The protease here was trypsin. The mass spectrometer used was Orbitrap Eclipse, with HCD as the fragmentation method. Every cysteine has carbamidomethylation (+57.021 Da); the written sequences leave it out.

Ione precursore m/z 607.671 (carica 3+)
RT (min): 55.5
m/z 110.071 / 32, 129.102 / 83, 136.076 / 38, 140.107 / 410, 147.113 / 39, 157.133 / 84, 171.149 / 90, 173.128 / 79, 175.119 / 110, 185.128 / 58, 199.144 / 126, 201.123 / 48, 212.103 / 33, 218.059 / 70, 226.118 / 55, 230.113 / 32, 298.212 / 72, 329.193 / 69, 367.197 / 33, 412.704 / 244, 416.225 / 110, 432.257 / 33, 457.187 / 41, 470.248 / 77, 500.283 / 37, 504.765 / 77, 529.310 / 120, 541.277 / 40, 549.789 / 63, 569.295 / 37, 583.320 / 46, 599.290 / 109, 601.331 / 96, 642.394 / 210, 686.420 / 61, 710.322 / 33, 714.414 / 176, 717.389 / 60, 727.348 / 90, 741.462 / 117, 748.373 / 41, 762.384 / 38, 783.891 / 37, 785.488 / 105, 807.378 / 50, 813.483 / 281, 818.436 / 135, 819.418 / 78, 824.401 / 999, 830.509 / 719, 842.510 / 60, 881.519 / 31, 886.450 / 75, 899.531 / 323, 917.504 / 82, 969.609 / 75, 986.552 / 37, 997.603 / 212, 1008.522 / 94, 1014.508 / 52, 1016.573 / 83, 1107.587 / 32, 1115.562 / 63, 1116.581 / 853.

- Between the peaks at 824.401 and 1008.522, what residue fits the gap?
  gap=184.121; residue=lysine (K) with propionylation; residue mass=184.121

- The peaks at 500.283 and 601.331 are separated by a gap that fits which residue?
  The spacing comes out at 101.048. That corresponds to threonine (T), residue mass 101.048.

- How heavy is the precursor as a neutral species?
  By the relation M = (m/z − 1.00728) × 3, M is 1819.991 Da.

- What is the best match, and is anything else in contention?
  * RTEITIVK[Propionyl]PQESAHR (confidence 90%)

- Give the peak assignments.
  [(110.071, "immonium H"), (175.119, "y(1)"), (412.704, "y(7) 2+"), (470.248, "y(4)"), (500.283, "b(4)"), (504.765, "y(8) 2+"), (583.320, "b(5)-H2O"), (599.290, "y(5)"), (601.331, "b(5)"), (686.420, "a(6)"), (710.322, "y(6)-NH3"), (714.414, "b(6)"), (727.348, "y(6)"), (785.488, "a(7)"), (807.378, "y(7)-NH3"), (813.483, "b(7)"), (824.401, "y(7)"), (969.609, "a(8)"), (997.603, "b(8)"), (1008.522, "y(8)"), (1107.587, "y(9)")]

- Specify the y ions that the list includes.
  y1, y4, y5, y6, y7, y8 and y9.

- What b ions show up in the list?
  b4, b5, b6, b7 and b8.

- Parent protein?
  Septin-9 (SEPTIN9, Q9UHD8, Homo sapiens), residues 149 to 163.

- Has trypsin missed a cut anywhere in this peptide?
  1 skipped, after R1.